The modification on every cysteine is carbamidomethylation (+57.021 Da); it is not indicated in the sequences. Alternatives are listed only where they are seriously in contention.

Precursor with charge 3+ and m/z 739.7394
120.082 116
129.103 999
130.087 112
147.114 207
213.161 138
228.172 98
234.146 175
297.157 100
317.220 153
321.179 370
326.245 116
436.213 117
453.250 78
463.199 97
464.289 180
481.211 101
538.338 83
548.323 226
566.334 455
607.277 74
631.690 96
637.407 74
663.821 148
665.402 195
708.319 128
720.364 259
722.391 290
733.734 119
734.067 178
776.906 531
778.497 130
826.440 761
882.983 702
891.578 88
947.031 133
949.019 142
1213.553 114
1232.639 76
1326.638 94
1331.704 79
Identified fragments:
147.11 → y1
234.15 → y2
321.18 → y3
708.32 → y7
1213.55 → y11
607.28 → y11++
1326.64 → y12
663.82 → y12++
720.36 → y13++
776.91 → y14++
826.44 → y15++
882.98 → y16++
947.03 → y17++
631.69 → y17+++
453.25 → b4
566.33 → b5
665.40 → b6
891.58 → b8
949.02 → b17++
129.10 → y1-H2O
130.09 → y1-NH3
548.32 → b5-H2O
297.16 → a3
538.34 → a5
637.41 → a6
733.73 → prec-H2O+++
734.07 → prec-NH3+++
213.16 → internal LV
228.17 → internal VK
326.25 → internal LVI
120.08 → imm. F
Best match: [Gln->pyro-Glu]-QNVKLVIILFSRDSGQDSSK - 0.99
Mods: cyclisation to pyroglutamate on the N-terminus; Formula: C97H161N27O32; Calculated monoisotopic mass: 2216.1801 Da; Explained intensity: 85%; Cleavages seen: 11 of 19; Order not shown by the fragments: Q1-V3, F10-D13, S14-D17

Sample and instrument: The sample analysed here came from Homo sapiens. The proteins were cleaved with trypsin. The peptide ions were fragmented by HCD.